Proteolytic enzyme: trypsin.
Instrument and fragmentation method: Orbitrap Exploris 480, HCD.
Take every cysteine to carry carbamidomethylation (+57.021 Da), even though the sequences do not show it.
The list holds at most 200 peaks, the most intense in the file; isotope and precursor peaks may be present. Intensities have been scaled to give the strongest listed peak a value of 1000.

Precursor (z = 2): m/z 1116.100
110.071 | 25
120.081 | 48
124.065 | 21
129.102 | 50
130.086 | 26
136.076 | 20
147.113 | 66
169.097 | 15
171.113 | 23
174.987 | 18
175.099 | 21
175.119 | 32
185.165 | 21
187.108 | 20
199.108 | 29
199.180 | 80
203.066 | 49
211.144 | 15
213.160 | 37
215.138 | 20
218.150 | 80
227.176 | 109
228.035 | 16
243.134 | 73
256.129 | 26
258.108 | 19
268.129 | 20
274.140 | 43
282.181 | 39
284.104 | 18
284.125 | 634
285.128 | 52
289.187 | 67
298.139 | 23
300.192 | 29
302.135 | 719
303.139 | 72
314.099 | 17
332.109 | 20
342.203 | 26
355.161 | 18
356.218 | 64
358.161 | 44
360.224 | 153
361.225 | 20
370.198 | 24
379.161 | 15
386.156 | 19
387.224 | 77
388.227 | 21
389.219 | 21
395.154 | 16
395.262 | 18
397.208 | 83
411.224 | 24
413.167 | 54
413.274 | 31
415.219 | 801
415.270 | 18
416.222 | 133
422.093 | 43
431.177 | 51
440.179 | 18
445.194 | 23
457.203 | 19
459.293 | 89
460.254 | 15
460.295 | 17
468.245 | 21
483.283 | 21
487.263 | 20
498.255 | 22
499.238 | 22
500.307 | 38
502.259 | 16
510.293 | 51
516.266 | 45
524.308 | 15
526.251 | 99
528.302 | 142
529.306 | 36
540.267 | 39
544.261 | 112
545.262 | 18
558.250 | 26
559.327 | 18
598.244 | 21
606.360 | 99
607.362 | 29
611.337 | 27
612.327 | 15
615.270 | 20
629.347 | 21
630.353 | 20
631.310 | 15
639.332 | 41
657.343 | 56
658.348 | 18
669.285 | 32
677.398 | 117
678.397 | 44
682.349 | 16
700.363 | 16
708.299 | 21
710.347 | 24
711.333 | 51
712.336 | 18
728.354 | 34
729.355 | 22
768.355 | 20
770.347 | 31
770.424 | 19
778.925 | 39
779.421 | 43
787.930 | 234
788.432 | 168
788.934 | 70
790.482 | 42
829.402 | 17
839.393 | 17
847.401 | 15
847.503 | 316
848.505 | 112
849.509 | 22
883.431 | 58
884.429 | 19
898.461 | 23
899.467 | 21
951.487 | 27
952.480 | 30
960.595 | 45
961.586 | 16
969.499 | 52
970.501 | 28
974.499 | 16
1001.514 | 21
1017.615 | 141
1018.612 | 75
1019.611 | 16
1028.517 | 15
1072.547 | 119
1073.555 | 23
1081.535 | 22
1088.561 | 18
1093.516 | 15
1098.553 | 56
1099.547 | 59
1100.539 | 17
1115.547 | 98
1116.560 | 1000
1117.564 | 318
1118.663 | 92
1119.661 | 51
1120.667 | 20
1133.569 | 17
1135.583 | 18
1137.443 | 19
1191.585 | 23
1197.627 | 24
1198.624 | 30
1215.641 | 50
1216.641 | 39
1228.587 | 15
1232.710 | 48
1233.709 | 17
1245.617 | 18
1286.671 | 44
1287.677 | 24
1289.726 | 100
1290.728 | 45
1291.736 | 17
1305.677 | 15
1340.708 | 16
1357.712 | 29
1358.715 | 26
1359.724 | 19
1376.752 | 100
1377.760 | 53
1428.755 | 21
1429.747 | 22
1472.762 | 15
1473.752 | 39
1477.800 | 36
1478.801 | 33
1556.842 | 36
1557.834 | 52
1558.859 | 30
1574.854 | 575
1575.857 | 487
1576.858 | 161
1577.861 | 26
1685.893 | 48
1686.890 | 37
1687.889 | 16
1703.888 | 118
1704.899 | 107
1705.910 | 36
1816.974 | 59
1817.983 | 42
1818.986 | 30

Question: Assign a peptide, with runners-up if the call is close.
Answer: DSVIIEPTSGNTGIGLAFVAAAK (prob. 99%)

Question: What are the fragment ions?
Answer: 120.081 -> F immonium, 129.102 -> y1-H2O, 130.086 -> y1-NH3, 147.113 -> y1, 169.097 -> SV-H2O internal, 171.113 -> GI internal, 185.165 -> VI-CO internal, 187.108 -> SV internal, 199.108 -> PT internal, 199.180 -> II-CO internal, 203.066 -> b2, 213.160 -> VI internal, 215.138 -> IE-CO internal, 218.150 -> y2, 227.176 -> II internal, 243.134 -> IE internal, 274.140 -> a3, 282.181 -> SVI-H2O internal, 284.125 -> b3-H2O, 285.128 -> b3-H2O M+1, 289.187 -> y3, 300.192 -> SVI internal, 302.135 -> b3, 303.139 -> b3 M+1, 356.218 -> IIE internal, 360.224 -> y4, 361.225 -> y4 M+1, 387.224 -> a4, 388.227 -> a4 M+1, 389.219 -> GLAF internal, 397.208 -> b4-H2O, 413.274 -> SVII internal, 415.219 -> b4, 416.222 -> b4 M+1, 457.203 -> PTSGN internal, 459.293 -> y5, 460.295 -> y5 M+1, 500.307 -> a5, 510.293 -> b5-H2O, 528.302 -> b5, 529.306 -> b5 M+1, 558.250 -> PTSGNT internal, 606.360 -> y6, 607.362 -> y6 M+1, 629.347 -> a6, 639.332 -> b6-H2O, 657.343 -> b6, 658.348 -> b6 M+1, 677.398 -> y7, 678.397 -> y7 M+1, 778.925 -> y17-H2O++, 779.421 -> y17-NH3++, 787.930 -> y17++, 788.432 -> y17++ M+1, 788.934 -> y17++ M+2, 790.482 -> y8, 847.503 -> y9, 848.505 -> y9 M+1, 849.509 -> y9 M+2, 960.595 -> y10, 1017.615 -> y11, 1018.612 -> y11 M+1, 1019.611 -> y11 M+2, 1118.663 -> y12, 1119.661 -> y12 M+1, 1120.667 -> y12 M+2, 1232.710 -> y13, 1233.709 -> y13 M+1, 1289.726 -> y14, 1290.728 -> y14 M+1, 1291.736 -> y14 M+2, 1376.752 -> y15, 1377.760 -> y15 M+1, 1477.800 -> y16, 1478.801 -> y16 M+1, 1556.842 -> y17-H2O, 1557.834 -> y17-NH3, 1574.854 -> y17, 1575.857 -> y17 M+1, 1576.858 -> y17 M+2, 1577.861 -> y17 M+3, 1685.893 -> y18-H2O, 1686.890 -> y18-H2O M+1, 1687.889 -> y18-H2O M+2, 1703.888 -> y18, 1704.899 -> y18 M+1, 1705.910 -> y18 M+2, 1816.974 -> y19, 1817.983 -> y19 M+1, 1818.986 -> y19 M+2

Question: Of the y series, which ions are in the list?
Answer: y1, y2, y3, y4, y5, y6, y7, y8, y9, y10, y11, y12, y13, y14, y15, y16, y17, y18 and y19.

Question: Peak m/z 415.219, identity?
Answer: What appears at m/z 415.219 is b4, namely the first 4 residues (DSVI), charge 1+.